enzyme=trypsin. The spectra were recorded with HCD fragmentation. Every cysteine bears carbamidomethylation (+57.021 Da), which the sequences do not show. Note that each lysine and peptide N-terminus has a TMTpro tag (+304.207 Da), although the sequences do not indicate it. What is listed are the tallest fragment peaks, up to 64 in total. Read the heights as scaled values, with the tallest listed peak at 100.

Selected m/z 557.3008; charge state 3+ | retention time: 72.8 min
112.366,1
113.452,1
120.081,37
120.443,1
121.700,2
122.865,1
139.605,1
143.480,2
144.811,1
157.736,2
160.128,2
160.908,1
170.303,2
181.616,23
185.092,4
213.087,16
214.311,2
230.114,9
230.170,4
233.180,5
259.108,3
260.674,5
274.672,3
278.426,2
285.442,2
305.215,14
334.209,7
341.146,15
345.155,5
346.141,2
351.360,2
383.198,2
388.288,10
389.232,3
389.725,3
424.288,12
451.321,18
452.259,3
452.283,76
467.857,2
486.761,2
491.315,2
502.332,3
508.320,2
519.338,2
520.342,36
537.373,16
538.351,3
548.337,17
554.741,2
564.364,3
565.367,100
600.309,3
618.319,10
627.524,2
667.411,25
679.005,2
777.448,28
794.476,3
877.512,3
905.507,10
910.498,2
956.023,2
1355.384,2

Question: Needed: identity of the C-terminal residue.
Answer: K, lysine.

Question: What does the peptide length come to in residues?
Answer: 8 residues in total.

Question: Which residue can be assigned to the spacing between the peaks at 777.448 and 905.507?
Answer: Between the peaks lies a gap of 128.059, matching glutamine (Q), for which the residue mass is 128.059.

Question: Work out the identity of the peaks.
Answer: 451.321 = y1 +K | 618.319 = y2 +S[Phospho] | 383.198 = y3++ +F | 452.283 = b1 +F | 565.367 = b2 +L | 777.448 = b4 +PD | 905.507 = b5 +Q | 520.342 = y2-H3PO4 | 600.309 = y2-H2O | 260.674 = y2-H3PO4++ | 667.411 = y3-H3PO4 | 334.209 = y3-H3PO4++ | 910.498 = y5-H3PO4 | 424.288 = a1 | 537.373 = a2 | 877.512 = a5 | 185.092 = int. PD-CO | 213.087 = int. PD | 341.146 = int. PDQ | 120.081 = F immonium | 305.215 = cleaved tag

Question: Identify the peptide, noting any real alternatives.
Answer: FLPDQFS[Phospho]K
Estimated probability: 0.99
Also possible: none

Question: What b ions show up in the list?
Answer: b1, b2, b4 and b5.

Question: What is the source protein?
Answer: Sodium/hydrogen exchanger 2 (Slc9a2, Q3ZAS0), residues 715 to 722.

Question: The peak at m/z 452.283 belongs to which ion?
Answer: At m/z 452.283 the ion is b1, which denotes the first residue (F), charge 1+.